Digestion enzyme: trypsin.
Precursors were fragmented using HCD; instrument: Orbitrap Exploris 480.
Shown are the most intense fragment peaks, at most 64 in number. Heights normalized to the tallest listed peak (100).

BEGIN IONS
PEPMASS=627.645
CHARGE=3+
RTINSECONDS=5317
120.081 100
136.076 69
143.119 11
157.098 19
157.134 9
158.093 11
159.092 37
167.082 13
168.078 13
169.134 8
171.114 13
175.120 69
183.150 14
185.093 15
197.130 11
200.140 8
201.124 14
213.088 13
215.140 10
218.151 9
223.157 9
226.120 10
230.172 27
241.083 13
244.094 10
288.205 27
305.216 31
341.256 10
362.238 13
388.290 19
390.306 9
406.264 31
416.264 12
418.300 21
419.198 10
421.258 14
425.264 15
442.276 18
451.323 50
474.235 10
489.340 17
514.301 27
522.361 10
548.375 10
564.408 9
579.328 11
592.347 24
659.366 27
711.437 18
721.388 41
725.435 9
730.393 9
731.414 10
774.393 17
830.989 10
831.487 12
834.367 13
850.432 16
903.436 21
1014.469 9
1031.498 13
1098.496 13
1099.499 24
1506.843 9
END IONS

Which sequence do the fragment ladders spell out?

For the precursor at m/z 627.645 in charge state 3+, the neutral mass is 1879.913 Da.

With water plus a proton (19.018) as the starting point, the y ladder from the C-terminus reads:
y1 175.120: +156.102 = R
y2 288.205: +113.085 = L/I
y3 425.264: +137.059 = H
y5 659.366: +234.102 = tentatively A + Y, or F + S, or H + P, order unknown
y6 774.393: +115.027 = D
y7 903.436: +129.043 = E
y8 1031.498: +128.062 = Q
Last y ion to MH+: 849.42 = a gap, not read here

b ladder, starting at 1.007 for a proton, read from the N-terminus:
b1 406.264: +405.257 = T with the terminal +304.21
b2 592.347: +186.083 = W
b3 721.388: +129.041 = E
b4 850.432: +129.044 = E

Combined: (tmtpro)-TWEEQED<234.102>HLR. These steps give only the mass of each gap. I and L are not distinguished.

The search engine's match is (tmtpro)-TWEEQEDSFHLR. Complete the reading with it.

234.102: SF, 234.100 by calculation
Its calculated mass is 1879.903 Da, and the precursor gives 1879.913.

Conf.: near certain, 99%
Assigned peaks: imm(F) 120.081; y1-NH3 158.093; imm(W) 159.092; y1 175.120; y2 288.205; cleaved tag 305.216; b1 406.264; y3 425.264; b2 592.347; y5 659.366; b3 721.388; y6 774.393; b4 850.432; y7 903.436; y8-NH3 1014.469; y8 1031.498